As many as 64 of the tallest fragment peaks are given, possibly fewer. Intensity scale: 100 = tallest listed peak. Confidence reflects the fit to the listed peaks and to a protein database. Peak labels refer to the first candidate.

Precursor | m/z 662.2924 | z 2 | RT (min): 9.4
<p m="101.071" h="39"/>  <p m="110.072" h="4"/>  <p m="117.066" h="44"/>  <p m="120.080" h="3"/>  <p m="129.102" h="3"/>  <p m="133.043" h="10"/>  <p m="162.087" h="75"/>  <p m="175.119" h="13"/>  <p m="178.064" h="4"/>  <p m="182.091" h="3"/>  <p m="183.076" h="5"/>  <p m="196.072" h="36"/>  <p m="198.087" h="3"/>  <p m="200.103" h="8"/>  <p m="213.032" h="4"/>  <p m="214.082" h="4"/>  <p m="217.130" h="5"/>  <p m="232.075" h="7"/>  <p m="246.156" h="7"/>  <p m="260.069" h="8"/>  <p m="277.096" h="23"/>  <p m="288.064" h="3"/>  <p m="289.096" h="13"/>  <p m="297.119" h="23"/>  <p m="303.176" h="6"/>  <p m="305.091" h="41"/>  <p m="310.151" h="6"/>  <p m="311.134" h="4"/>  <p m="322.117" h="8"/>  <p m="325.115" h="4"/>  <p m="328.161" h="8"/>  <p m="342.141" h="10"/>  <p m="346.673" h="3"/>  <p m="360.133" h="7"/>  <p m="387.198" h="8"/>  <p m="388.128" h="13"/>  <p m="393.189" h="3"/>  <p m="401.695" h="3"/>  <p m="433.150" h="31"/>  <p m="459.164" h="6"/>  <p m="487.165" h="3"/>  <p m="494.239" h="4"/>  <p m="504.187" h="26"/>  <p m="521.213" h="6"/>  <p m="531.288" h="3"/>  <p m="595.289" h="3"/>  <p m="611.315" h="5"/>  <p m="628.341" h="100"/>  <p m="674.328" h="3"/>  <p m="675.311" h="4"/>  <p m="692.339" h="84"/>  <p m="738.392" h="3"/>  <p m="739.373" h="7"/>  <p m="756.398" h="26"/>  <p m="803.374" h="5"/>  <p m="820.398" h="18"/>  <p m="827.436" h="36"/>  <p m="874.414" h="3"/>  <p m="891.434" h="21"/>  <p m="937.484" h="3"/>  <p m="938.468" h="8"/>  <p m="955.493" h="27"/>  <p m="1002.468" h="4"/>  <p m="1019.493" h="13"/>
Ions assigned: 175.12 [y(1) +R], 246.16 [y(2) +A], 393.19 [y(3) +M[Oxidation]], 494.24 [y(4) +T], 595.29 [y(5) +T], 692.34 [y(6) +P], 346.67 [y(6)²⁺], 820.40 [y(7) +Q], 891.43 [y(8) +A], 1019.49 [y(9) +Q], 305.09 [b(2) +[Carbamidomethyl]-SC[Carbamidomethyl]], 433.15 [b(3) +Q], 504.19 [b(4) +A], 531.29 [y(5)-CH4SO], 628.34 [y(6)-CH4SO], 674.33 [y(6)-H2O], 675.31 [y(6)-NH3], 756.40 [y(7)-CH4SO], 803.37 [y(7)-NH3], 401.70 [y(7)-H2O²⁺], 827.44 [y(8)-CH4SO], 874.41 [y(8)-NH3], 955.49 [y(9)-CH4SO], 1002.47 [y(9)-NH3], 487.17 [b(4)-NH3], 117.07 [a(1)], 277.10 [a(2)], 328.16 [QAQ internal], 360.13 [C[Carbamidomethyl]QA internal], 101.07 [immonium Q], 133.04 [immonium C(cam)]
Likeliest peptide: [Carbamidomethyl]-SC[Carbamidomethyl]QAQPTTM[Oxidation]AR
Confidence in the match: very likely, 85%
Molecular formula: C50H86N18O20S2 | Error: -0.4 ppm | Matched intensity: 67% | Bonds covered: 9 of 10 | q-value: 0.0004 | Precursor neutral mass: 1322.570 Da | Order not shown by the fragments: S1-C2

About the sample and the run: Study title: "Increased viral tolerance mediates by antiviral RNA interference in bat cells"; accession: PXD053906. Sample source (organism): Pteropus alecto. Experimental condition: strain: PaKi (bat kidney cell line); material: cell lysate immunoprecipitate; treatment: Sindbis virus (SINV-GFP) infection; dose: MOI 0.5; time: 24 h post infection; extract: J2 anti-dsRNA antibody pull-down. Cleavage enzyme: trypsin. Instrument and fragmentation method: Q Exactive HF, HCD.